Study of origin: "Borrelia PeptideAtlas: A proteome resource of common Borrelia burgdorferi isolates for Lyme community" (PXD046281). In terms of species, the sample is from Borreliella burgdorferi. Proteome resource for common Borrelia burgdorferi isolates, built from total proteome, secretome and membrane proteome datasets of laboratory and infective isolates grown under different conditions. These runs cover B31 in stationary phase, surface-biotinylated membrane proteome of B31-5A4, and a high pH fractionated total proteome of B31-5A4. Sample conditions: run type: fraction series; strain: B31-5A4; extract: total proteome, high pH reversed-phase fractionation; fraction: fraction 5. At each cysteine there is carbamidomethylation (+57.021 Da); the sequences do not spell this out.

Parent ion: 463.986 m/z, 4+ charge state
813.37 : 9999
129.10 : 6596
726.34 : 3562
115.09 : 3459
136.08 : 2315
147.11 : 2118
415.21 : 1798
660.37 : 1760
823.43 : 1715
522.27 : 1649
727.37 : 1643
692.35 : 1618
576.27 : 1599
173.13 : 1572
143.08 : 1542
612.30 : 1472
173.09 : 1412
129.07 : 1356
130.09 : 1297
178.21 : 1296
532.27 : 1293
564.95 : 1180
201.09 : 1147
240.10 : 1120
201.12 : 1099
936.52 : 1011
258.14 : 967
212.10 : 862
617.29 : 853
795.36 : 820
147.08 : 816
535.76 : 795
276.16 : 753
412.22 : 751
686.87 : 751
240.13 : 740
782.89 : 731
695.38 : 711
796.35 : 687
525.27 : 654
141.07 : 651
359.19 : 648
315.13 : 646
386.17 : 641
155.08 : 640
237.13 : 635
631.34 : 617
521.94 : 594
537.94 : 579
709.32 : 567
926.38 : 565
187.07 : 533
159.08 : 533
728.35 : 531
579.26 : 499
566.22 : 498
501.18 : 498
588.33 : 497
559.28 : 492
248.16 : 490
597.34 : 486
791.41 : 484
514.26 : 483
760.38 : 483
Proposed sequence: AAEQNM(+15.99)QKLYKEQQK
Match confidence: secure, 99%
Competing matches: -
Modified residues: oxidation on M6
Molecular formula: C78H129N23O27S
Measured neutral mass: 1851.915 Da
Residues whose order the peaks leave open: N5-K8, E12-Q14
Identified fragments:
- 129.10: y1-18
- 115.09: a2
- 136.08: Y immonium
- 147.11: y1
- 660.37: y5
- 823.43: y6
- 727.37: y11^2
- 143.08: b2
- 130.09: y1-17
- 532.27: y4
- 936.52: y7
- 258.14: y2-17
- 412.22: y6^2
- 782.89: y12-17^2
- 695.38: y11-64^2
- 386.17: int. EQQ
- 588.33: y9-17^2
- 791.41: y12^2
- 514.26: y4-18